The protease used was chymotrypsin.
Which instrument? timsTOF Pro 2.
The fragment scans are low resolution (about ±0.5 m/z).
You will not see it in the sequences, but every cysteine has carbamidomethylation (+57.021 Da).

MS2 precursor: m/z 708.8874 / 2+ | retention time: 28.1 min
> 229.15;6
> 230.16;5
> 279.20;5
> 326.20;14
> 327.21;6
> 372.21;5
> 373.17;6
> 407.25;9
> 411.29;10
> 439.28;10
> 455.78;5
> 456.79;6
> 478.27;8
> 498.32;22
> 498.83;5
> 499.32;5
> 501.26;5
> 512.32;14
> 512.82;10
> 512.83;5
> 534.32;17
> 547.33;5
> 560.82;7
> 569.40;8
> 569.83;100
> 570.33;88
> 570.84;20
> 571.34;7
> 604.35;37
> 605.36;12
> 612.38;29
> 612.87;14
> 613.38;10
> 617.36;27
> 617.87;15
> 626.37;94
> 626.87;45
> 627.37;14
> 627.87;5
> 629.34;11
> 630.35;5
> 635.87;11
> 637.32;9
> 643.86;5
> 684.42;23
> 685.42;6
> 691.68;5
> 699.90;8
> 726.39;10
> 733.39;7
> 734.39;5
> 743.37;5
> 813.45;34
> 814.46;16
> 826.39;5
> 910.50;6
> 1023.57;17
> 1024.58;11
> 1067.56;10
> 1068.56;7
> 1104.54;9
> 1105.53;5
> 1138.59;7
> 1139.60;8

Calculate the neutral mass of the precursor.
The expression (m/z − 1.00728) × 2 evaluates to 1415.760 Da.

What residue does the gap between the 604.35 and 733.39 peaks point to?
The interval measures 129.04 and matches glutamate (E), residue mass 129.04.

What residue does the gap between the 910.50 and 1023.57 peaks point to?
With a residue mass of 113.08, leucine or isoleucine (L/I) matches the gap of 113.07.

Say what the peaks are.
279.20 → y2
604.35 → y5
733.39 → y6
1104.54 → y9
569.40 → b5
684.42 → b6
813.45 → b7
407.25 → b7(2+)
910.50 → b8
1023.57 → b9
512.32 → b9(2+)
1138.59 → b10
569.83 → b10(2+)
626.37 → b11(2+)
699.90 → prec-18(2+)
605.36 → y5 isotope
685.42 → b6 isotope
814.46 → b7 isotope
1024.58 → b9 isotope
1105.53 → y9 isotope

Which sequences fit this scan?
AIKKQDEPIDLF
Certainty: 0.99

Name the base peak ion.
m/z: 569.83 | Ion: b10(2+) | Description: the first 10 residues (AIKKQDEPID), charge 2+